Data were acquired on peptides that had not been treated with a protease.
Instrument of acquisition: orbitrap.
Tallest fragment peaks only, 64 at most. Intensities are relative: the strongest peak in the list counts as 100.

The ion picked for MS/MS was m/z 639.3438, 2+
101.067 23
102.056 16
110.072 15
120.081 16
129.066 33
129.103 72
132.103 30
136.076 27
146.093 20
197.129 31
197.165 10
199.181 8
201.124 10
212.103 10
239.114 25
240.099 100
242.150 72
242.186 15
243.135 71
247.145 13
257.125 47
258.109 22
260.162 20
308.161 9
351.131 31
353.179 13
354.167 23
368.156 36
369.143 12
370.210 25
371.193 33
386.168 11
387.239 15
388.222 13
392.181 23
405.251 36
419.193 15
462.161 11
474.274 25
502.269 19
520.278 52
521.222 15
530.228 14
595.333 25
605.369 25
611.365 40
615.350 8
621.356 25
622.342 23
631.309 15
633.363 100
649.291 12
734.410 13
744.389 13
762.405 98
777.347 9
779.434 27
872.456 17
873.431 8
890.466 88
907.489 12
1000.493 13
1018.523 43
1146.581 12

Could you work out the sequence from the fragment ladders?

The precursor is at m/z 639.3438, its charge is 2+, and its neutral mass is 1276.673 Da.

y series from the C-terminal end, starting value H2O + H+ (19.018):
y1 132.103: +113.085 = L/I
y2 260.162: +128.059 = Q
y3 388.222: +128.060 = Q
y ion 873.431: +485.209 = a stretch of undetermined residues
From the last y ion to the whole peptide (MH+): 404.25 = a stretch of undetermined residues

Stepping through the b ions from the N-terminus, beginning from a proton (1.007):
b2 242.186: +241.179 = a gap that could be K + L/I
b3 405.251: +163.065 = Y
b4 520.278: +115.027 = D
b5 633.363: +113.085 = L/I
b6 762.405: +129.042 = E
b7 890.466: +128.061 = Q
b8 1018.523: +128.057 = Q
b9 1146.581: +128.058 = Q
From the end of the b ladder to the whole peptide (MH+, less water): 113.09 = L/I

Sequence with mass gaps: {241.179}YDLEQQQL. Any L could be I.

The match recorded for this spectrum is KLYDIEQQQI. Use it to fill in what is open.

The gap of 241.179 is KL, calculated 241.179.
Total: 1276.666 Da calculated, 1276.673 Da from the precursor.

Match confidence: confident
Fragment annotation: immonium E at 102.056 | y1 at 132.103 | immonium Y at 136.076 | EQ-H2O internal at 240.099 | y2-H2O at 242.150 | b2 at 242.186 | y2-NH3 at 243.135 | QQ internal at 257.125 | EQ internal at 258.109 | y2 at 260.162 | EQQ-H2O internal at 368.156 | y3-H2O at 370.210 | y3-NH3 at 371.193 | EQQ internal at 386.168 | b3-H2O at 387.239 | y3 at 388.222 | LYD internal at 392.181 | b3 at 405.251 | b4-H2O at 502.269 | b4 at 520.278 | YDIE internal at 521.222 | a5 at 605.369 | b5-H2O at 615.350 | b5 at 633.363 | a6 at 734.410 | b6-H2O at 744.389 | b6 at 762.405 | b7-H2O at 872.456 | y7 at 873.431 | b7 at 890.466 | b8 at 1018.523 | b9 at 1146.581